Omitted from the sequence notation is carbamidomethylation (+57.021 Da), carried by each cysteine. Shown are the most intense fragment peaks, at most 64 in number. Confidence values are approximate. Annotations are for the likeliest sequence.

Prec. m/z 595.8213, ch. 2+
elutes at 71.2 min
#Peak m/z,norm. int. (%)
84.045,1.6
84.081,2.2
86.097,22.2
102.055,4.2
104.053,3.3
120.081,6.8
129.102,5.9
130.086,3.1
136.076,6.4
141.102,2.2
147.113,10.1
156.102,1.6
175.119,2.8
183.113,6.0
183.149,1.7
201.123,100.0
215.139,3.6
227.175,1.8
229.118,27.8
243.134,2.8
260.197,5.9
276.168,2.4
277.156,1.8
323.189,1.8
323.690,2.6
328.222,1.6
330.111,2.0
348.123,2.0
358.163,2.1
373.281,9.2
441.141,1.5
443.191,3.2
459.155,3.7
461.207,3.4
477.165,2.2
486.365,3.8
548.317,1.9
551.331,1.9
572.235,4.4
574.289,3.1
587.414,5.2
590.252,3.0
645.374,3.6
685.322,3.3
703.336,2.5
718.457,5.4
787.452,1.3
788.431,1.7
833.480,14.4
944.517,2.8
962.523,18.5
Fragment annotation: {"147.113": "y1", "260.197": "y2", "373.281": "y3", "486.365": "y4", "587.414": "y5", "718.457": "y6", "833.480": "y7", "962.523": "y8", "229.118": "b2", "358.163": "b3", "129.102": "y1-H2O", "130.086": "y1-NH3", "944.517": "y8-H2O", "201.123": "a2", "215.139": "internal-TI", "227.175": "internal-IL", "243.134": "internal-LE", "328.222": "internal-TIL", "330.111": "internal-DMT-H2O", "348.123": "internal-DMT", "461.207": "internal-DMTI", "477.165": "internal-EDMT", "84.045": "Imm-E-H2O", "84.081": "Imm-K-NH3", "86.097": "Imm-L/I", "102.055": "Imm-E", "104.053": "Imm-M"}
Rank 1: DLEDMTILIK, probability 0.99
Theoretical neutral mass: 1189.6264 Da
Precursor error: +1.4 ppm
Bond coverage: 8 of 9
Taxon: Psylliodes chrysocephalus
Precursor neutral mass: 1189.628 Da

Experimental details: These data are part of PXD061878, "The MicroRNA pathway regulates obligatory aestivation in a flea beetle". Source organism: Psylliodes chrysocephalus. Experimental condition: material: whole body, adult females (pool of 4). The protein sample was treated with trypsin for digestion. The peptide ions were fragmented by HCD; the mass spectrometer was Q Exactive.